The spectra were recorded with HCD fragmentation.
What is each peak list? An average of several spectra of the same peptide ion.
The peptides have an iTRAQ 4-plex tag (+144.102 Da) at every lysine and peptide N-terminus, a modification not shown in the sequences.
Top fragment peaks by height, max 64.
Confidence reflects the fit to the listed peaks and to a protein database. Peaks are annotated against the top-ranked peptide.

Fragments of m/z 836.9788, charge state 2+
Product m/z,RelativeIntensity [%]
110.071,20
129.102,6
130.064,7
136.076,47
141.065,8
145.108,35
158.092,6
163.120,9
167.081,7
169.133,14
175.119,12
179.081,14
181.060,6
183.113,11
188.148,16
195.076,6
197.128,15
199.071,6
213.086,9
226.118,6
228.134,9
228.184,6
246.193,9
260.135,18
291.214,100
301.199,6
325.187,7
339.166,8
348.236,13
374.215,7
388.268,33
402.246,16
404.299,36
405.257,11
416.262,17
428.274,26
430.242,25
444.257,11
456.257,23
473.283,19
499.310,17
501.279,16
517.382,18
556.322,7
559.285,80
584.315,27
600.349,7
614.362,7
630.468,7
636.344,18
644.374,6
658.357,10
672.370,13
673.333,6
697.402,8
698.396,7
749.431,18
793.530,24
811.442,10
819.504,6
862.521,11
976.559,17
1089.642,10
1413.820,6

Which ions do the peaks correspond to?
175.119	y1+ +R
374.215	y3+ +QA
473.283	y4+ +V
636.344	y5+ +Y
749.431	y6+ +L
862.521	y7+ +L
976.559	y8+ +N
1089.642	y9+ +L
1413.820	y12+ +PVQ
260.135	b1+ +D
456.257	b3+ +PV
584.315	b4+ +Q
697.402	b5+ +L
811.442	b6+ +N
158.092	y1-NH3+
556.322	a4+
325.187	internal PVQ
136.076	Y immonium
145.108	whole tag
698.396	b5+ 13C

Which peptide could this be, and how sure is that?
DPVQLNLLYVQAR
Certainty: confident
Could also be: -

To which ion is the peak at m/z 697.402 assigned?
m/z 697.402 is labelled b5+, which refers to the first 5 residues (DPVQL), charge 1+.